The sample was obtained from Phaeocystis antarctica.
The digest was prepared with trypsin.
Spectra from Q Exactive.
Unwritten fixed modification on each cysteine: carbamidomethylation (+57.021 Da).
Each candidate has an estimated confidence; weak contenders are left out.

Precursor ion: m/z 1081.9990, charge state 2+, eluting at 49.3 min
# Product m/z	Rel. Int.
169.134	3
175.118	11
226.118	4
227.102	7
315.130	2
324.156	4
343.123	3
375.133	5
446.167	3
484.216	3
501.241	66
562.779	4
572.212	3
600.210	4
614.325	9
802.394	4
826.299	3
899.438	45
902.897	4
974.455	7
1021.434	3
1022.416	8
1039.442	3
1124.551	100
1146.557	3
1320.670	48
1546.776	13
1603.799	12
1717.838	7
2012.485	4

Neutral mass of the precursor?
Subtract 1.00728 from the m/z and multiply the result by 2: 2161.983 Da.

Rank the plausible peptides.
* MDQANGPEPVPQPGMIPNDR - 99%

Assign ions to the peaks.
175.118: y1+
226.118: int. PQ
227.102: int. PE
315.130: int. DQA
324.156: int. PEP
375.133: b3+
446.167: b4+
484.216: y4-NH3+
501.241: y4+
562.779: y10++
600.210: b6-NH3+
614.325: y5+
802.394: y7+
826.299: b8-NH3+
899.438: y8+
1021.434: b10-H2O+
1022.416: b10-NH3+
1039.442: b10+
1124.551: y10+
1320.670: y12+
1546.776: y14+
1603.799: y15+
1717.838: y16+

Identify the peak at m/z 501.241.
That's y4+ at m/z 501.241, in other words the last 4 residues (PNDR), charge 1+.